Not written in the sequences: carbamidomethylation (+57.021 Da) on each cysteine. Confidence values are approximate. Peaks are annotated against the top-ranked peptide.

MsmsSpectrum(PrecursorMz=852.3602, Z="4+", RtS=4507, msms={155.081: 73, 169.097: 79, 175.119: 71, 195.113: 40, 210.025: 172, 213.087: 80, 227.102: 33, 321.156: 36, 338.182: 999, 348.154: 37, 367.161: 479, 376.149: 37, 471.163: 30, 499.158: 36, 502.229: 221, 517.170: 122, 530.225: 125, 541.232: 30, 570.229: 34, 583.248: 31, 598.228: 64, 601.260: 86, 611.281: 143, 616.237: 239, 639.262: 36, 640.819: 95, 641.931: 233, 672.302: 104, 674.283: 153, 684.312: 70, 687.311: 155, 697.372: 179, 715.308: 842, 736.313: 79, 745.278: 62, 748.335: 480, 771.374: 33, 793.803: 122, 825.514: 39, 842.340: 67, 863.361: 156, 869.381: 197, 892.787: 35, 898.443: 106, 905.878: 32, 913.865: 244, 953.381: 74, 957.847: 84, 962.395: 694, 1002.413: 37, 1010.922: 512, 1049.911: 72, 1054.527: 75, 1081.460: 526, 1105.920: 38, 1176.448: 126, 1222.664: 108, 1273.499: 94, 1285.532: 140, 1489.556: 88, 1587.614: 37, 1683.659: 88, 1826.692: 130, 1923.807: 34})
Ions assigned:
y1 +R 175.119
y2 +Y 338.182
y5 +GTD 611.281
y6 +H 748.335
y7 +D 863.361
y10 +CYV 1285.532
y15++ 913.865
y16++ +P 962.395
y16+++ 641.931
y17++ +P 1010.922
y17+++ 674.283
b6 616.237
b7 +V 715.308
b9 +PG 869.381
b11 +PD 1081.460
y2-NH3 321.156
y16-H2O++ 953.381
y17-NH3++ 1002.413
b6-H2O 598.228
a7 687.311
internal-PG 155.081
internal-AP 169.097
internal-PP 195.113
internal-PD 213.087
internal-PGPD 367.161
internal-PDY 376.149
internal-PSCGD 517.170
internal-PGPDY 530.225
internal-PGPDYA 601.260
internal-PPAEED 639.262
Best match: VPSCGDVPGPDYAAPPPAEEDCYVDHGTDYR 90%
Mods: only the fixed ones
Formula: C146H208N38O53S2
Calculated monoisotopic mass: 3405.4190 Da
Precursor mass error: -2.2 ppm
Share of listed intensity explained: 73%
Bonds covered: 13 of 30
Protein match: Plasminogen (LOC106571394, A0A1S3MAB2)
Location: 349-379
Organism: Salmo salar
Measured neutral mass: 3405.412 Da
Residues the ladder does not order: V1-D6, P8-G9, P10-D11, Y12-A14, P17-D21, C22-V24, G27-D29

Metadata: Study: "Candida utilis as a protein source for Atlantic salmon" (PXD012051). The origin of the sample is Salmo salar. The sample: material: blood plasma. Enzyme: trypsin. Recorded on Q Exactive.